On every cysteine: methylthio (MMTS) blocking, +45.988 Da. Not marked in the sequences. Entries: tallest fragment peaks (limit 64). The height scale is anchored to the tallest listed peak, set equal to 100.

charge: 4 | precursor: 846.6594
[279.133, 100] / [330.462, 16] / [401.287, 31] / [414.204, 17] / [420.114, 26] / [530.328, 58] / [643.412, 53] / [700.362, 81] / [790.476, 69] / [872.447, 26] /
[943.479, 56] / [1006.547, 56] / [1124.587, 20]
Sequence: VAADALEYDPDTIAEKEEQGTMSEFIELLR
How sure: toss-up, 60%
Fragment annotation: [(401.287, "y3+"), (530.328, "y4+"), (643.412, "y5+"), (790.476, "y6+"), (1006.547, "y8+")]

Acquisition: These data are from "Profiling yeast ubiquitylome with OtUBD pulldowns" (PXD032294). The sample was prepared from Saccharomyces cerevisiae. Sample conditions: material: whole cell lysate, affinity pulldown eluate; medium: YPD; time: mid-exponential phase. The digest was prepared with trypsin. Data acquired on Q Exactive.